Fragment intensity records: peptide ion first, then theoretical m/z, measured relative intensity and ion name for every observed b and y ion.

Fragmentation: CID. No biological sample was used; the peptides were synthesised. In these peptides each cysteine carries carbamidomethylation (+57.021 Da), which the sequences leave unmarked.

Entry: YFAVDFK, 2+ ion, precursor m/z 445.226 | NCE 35
147.113 0.005 y1+
294.181 0.301 y2+
311.139 0.401 b2+
363.695 0.002 y6++
382.176 0.076 b3+
409.208 0.035 y3+
481.245 0.019 b4+
508.277 0.095 y4+
579.314 1.000 y5+
596.271 0.194 b5+
726.382 0.078 y6+
743.340 0.005 b6+

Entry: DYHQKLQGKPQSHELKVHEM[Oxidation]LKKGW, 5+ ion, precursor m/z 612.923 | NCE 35
173.441 0.003 y4+++
205.097 0.027 y1+
211.136 0.003 y5+++
260.148 0.009 y6+++
262.119 0.050 y2+
262.470 0.050 b6+++
279.098 0.036 b2+
303.162 0.009 y7+++
316.200 0.013 y5++
324.163 0.019 b8+++
336.659 0.015 b5++
366.861 0.025 b9+++
381.871 0.009 y9+++
390.214 0.131 y3+
393.201 0.077 b6++
399.212 0.047 b10+++
416.156 0.144 b3+
441.898 0.027 b11+++
454.239 0.106 y7++
457.230 0.033 b7++
462.264 0.070 y11+++
505.278 0.114 y12+++
516.595 0.201 b13+++
518.309 0.058 y4+
522.768 0.118 y8++
544.215 0.135 b4+
549.788 0.121 b9++
559.609 0.315 b14+++
572.303 0.337 y9++
579.975 0.077 y14+++
597.304 1.000 b15+++
598.315 0.342 b10++
622.661 0.041 y15+++
631.393 0.100 y5+
636.350 0.116 y10++
655.012 0.430 y16+++
662.344 0.434 b11++
672.310 0.151 b5+
673.025 0.108 b17+++
692.892 0.350 y11++
705.860 0.094 b12++
716.718 0.437 y18+++
718.712 0.718 b18+++
757.413 0.280 y12++
759.404 0.152 y19+++
761.726 0.050 b19+++
778.428 0.085 y6+
785.394 0.058 b6+
825.943 0.066 y13++
838.911 0.068 b14++
839.797 0.092 y21+++
848.432 0.065 b21+++
869.459 0.081 y14++
882.483 0.016 y22+++
891.131 0.023 b22+++
895.453 0.040 b15++
907.471 0.040 y7+
913.453 0.019 b7+
928.169 0.007 y23+++
933.488 0.021 y15++
933.829 0.021 b23+++
959.500 0.013 b16++
970.474 0.009 b8+
982.015 0.057 y16++
982.524 0.091 y24+++
1044.530 0.021 y8+
1046.062 0.012 y17++
1074.573 0.015 y18++
1077.564 0.005 b18++
1098.569 0.012 b9+
1143.598 0.006 y9+
1195.144 0.006 y20++
1195.622 0.001 b10+
1271.693 0.001 y10+
1272.145 0.001 b21++
1323.680 0.001 b11+
1384.777 0.001 y11+
1473.282 0.001 y24++
1513.820 0.001 y12+

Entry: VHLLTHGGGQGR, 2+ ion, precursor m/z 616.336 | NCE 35
175.119 0.004 y1+
232.140 0.029 y2+
237.135 0.590 b2+
266.135 0.001 y6++
334.665 0.035 y7++
350.219 0.903 b3+
351.208 0.152 b6++
360.199 0.019 y3+
379.719 0.003 b7++
385.189 0.056 y8++
408.230 0.003 b8++
417.220 0.042 y4+
436.741 0.018 b9++
441.731 0.025 y9++
463.303 0.221 b4+
474.242 0.156 y5+
498.273 0.592 y10++
529.281 0.030 b11++
531.263 0.682 y6+
564.350 0.224 b5+
566.802 0.627 y11++
668.322 0.767 y7+
701.409 0.209 b6+
758.431 0.106 b7+
769.370 1.000 y8+
815.452 0.042 b8+
872.474 0.027 b9+
882.454 0.963 y9+
995.538 0.946 y10+
1000.532 0.040 b10+
1057.554 0.029 b11+
1132.597 0.003 y11+

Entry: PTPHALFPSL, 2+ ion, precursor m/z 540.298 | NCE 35
199.108 0.016 b2+
219.134 0.022 y2+
252.632 0.001 b5++
296.160 0.001 b3+
309.174 0.001 b6++
316.187 0.272 y3+
382.708 0.008 b7++
431.235 0.029 b8++
433.219 0.028 b4+
441.248 0.008 y8++
463.255 1.000 y4+
474.751 0.095 b9++
491.771 0.001 y9++
504.257 0.033 b5+
576.339 0.010 y5+
617.341 0.877 b6+
647.376 0.016 y6+
764.409 0.315 b7+
784.435 0.003 y7+
861.462 0.003 b8+
881.488 0.061 y8+
948.494 0.010 b9+
982.536 0.002 y9+

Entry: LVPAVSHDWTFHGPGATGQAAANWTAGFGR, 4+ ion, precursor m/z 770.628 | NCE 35
232.140 0.130 y2+
304.661 0.003 y6++
310.213 0.004 b3+
379.209 0.143 y3+
381.250 0.011 b4+
397.701 0.060 y7++
410.222 0.001 b8++
436.230 0.538 y4+
454.722 0.101 y8++
480.318 0.021 b5+
483.242 0.008 b13+++
490.241 0.045 y9++
503.261 0.011 b9++
507.267 0.622 y5+
515.593 0.002 b14+++
525.759 0.070 y10++
553.785 0.012 b10++
558.279 0.028 b16+++
561.278 0.047 y11++
567.350 0.017 b6+
608.315 1.000 y6+
609.628 0.290 y19+++
610.969 0.026 b18+++
625.307 0.030 y12++
627.319 0.016 b11++
658.650 0.016 y20+++
677.334 0.890 b20+++
692.333 0.213 y21+++
695.849 0.111 b12++
704.342 0.031 y14++
704.409 0.031 b7+
724.692 0.470 b22+++
754.359 0.111 y22+++
762.707 0.721 b23+++
792.702 0.007 y23+++
794.394 0.388 y7+
801.397 0.019 b15++
816.898 0.034 y17++
819.436 0.169 b8+
836.915 0.240 b16++
838.388 0.092 y24+++
845.408 0.007 y18++
882.095 0.181 b26+++
887.439 0.102 b17++
900.421 0.002 y26+++
901.102 0.499 b27+++
908.437 0.463 y8+
915.950 0.040 b18++
956.451 0.104 y28+++
979.474 0.463 y9+
979.979 0.463 b19++
987.472 0.002 y20++
989.474 0.004 y29+++
1005.515 0.018 b9+
1015.498 0.585 b20++
1037.996 0.132 y21++
1051.016 0.328 b21++
1086.535 0.508 b22++
1106.563 0.009 b10+
1121.549 0.037 y11+
1143.556 0.601 b23++
1236.596 0.099 b24++
1249.607 0.029 y12+
1253.631 0.009 b11+
1287.120 0.006 b25++
1390.690 0.010 b12+
1434.173 0.001 y28++

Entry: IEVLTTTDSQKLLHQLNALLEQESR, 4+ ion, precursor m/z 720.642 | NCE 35
243.134 0.085 b2+
260.130 0.024 y4++
262.151 0.044 y2+
324.651 0.034 y5++
342.202 0.067 b3+
381.193 0.051 y6++
391.194 0.056 y3+
455.286 0.046 b4+
517.614 0.034 y13+++
519.252 0.193 y4+
527.294 0.054 b14+++
530.275 0.026 y9++
555.309 0.169 y14+++
556.334 0.054 b5+
569.981 0.062 b15+++
607.675 0.185 b16+++
640.694 0.037 y16+++
645.690 0.155 b17+++
648.295 0.341 y5+
657.382 0.062 b6+
669.369 0.293 b18+++
669.704 0.293 y17+++
707.063 0.208 b19+++
741.729 0.048 y19+++
744.758 0.079 b20+++
761.379 0.286 y6+
775.412 0.044 y20+++
775.918 0.132 y13++
787.772 0.120 b21+++
790.438 0.103 b14++
809.094 0.258 y21+++
830.458 0.072 b22+++
832.460 0.048 y14++
846.789 0.365 y22+++
873.456 0.245 b8+
873.473 0.245 b23+++
874.463 0.230 y7+
879.812 1.000 y23+++
896.507 0.050 y15++
922.826 0.071 y24+++
945.500 0.043 y8+
960.488 0.036 b9+
960.537 0.036 y16++
1003.549 0.458 b18++
1004.053 0.458 y17++
1060.092 0.625 b19++
1088.547 0.011 b10+
1116.634 0.187 b20++
1172.627 0.019 y10+
1181.155 0.080 b21++
1300.686 0.008 y11+
1309.705 0.007 b23++
1550.828 0.009 y13+

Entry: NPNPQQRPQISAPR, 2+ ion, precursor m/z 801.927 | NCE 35
272.172 0.092 y2+
326.146 0.068 b3+
343.209 0.067 y3+
418.212 0.010 b7++
423.199 0.015 b4+
430.241 0.192 y4+
462.772 0.052 y8++
543.325 0.104 y5+
551.257 0.034 b5+
587.310 0.042 b10++
630.826 0.408 b11++
639.357 0.467 y11++
666.344 0.048 b12++
671.383 0.090 y6+
679.316 0.133 b6+
696.379 0.261 y12++
714.871 0.061 b13++
744.905 0.367 y13++
768.436 1.000 y7+
835.417 0.222 b7+
924.537 0.062 y8+
932.470 0.033 b8+
1052.596 0.022 y9+
1060.528 0.050 b9+
1173.612 0.039 b10+
1260.644 0.604 b11+
1277.707 0.080 y11+
1331.682 0.223 b12+
1428.734 0.084 b13+

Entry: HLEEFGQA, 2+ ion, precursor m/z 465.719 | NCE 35
218.114 0.026 y2+
251.150 0.010 b2+
255.121 0.001 b4++
275.135 0.055 y3+
328.656 0.013 b5++
357.166 0.255 b6++
380.193 0.045 b3+
421.196 1.000 b7++
509.235 0.206 b4+
551.246 0.014 y5+
656.304 0.509 b5+
680.289 0.002 y6+
713.325 0.165 b6+
841.384 0.101 b7+

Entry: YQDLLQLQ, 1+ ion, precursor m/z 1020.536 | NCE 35
292.129 0.006 b2+
388.219 0.073 y3+
407.156 0.062 b3+
501.303 0.074 y4+
520.240 0.076 b4+
614.387 0.049 y5+
633.324 0.263 b5+
729.414 0.075 y6+
761.383 0.445 b6+
857.473 0.190 y7+
874.467 1.000 b7+

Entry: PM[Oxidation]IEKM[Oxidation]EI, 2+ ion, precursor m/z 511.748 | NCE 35
245.095 0.351 b2+
261.145 0.055 y2+
308.162 0.016 b5++
333.162 0.007 y5++
358.180 0.178 b3+
381.680 0.075 b6++
408.180 0.168 y3+
446.201 1.000 b7++
463.222 0.049 y7++
487.222 0.277 b4+
536.275 0.112 y4+
615.317 0.170 b5+
665.317 0.200 y5+
762.352 0.101 b6+
778.401 0.627 y6+
891.395 0.086 b7+
925.437 0.082 y7+